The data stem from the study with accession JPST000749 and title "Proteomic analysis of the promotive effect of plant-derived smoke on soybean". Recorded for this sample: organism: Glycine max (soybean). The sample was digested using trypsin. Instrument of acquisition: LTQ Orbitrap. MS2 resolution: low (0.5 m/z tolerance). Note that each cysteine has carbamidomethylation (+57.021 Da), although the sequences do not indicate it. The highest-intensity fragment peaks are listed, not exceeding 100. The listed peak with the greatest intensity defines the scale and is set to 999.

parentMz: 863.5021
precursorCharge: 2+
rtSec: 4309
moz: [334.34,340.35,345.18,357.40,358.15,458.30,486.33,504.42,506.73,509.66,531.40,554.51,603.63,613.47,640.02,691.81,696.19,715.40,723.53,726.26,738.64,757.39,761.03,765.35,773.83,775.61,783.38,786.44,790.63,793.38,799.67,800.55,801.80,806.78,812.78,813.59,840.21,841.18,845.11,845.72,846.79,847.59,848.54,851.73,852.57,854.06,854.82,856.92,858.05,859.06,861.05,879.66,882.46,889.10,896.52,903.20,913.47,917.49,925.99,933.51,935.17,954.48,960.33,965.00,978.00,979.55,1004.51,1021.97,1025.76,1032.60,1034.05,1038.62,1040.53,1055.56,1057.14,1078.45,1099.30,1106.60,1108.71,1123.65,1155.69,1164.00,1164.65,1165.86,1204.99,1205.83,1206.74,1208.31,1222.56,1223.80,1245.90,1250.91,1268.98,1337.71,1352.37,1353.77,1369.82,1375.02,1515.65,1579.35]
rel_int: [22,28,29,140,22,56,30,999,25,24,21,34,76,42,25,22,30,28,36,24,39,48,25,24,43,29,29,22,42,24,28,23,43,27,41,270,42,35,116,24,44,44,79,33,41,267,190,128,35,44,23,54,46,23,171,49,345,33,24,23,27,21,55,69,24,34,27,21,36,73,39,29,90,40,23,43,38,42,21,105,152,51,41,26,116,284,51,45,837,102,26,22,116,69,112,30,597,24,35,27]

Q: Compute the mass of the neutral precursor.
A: Evaluating 2 × (m/z − 1.00728) gives 1724.990 Da.

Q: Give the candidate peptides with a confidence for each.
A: VNMILDNLPLVFPLK, 99%

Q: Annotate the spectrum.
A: y4+ at 504.42 | b11+ at 1222.56 | b12+ at 1369.82 | b8+ at 913.47 | b11-NH3+ at 1205.83 | y7+ at 813.59 | b8-NH3+ at 896.52 | y10+ at 1155.69 | y3+ at 357.40 | y11+ at 1268.98 | b10+ at 1123.65 | y9+ at 1040.53 | y5+ at 603.63 | b4+ at 458.30 | b11-NH3+ 13C at 1206.74 | b10-NH3+ at 1106.60 | b5-NH3+ at 554.51 | y4-H2O+ at 486.33 | b7-NH3+ at 783.38 | b3+ at 345.18 | y3-NH3+ at 340.35 | y11-H2O+ at 1250.91

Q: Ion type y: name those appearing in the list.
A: y3, y4, y5, y7, y9, y10 and y11.

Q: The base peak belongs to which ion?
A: m/z 504.42: y4+, the last 4 residues (FPLK), charge 1+.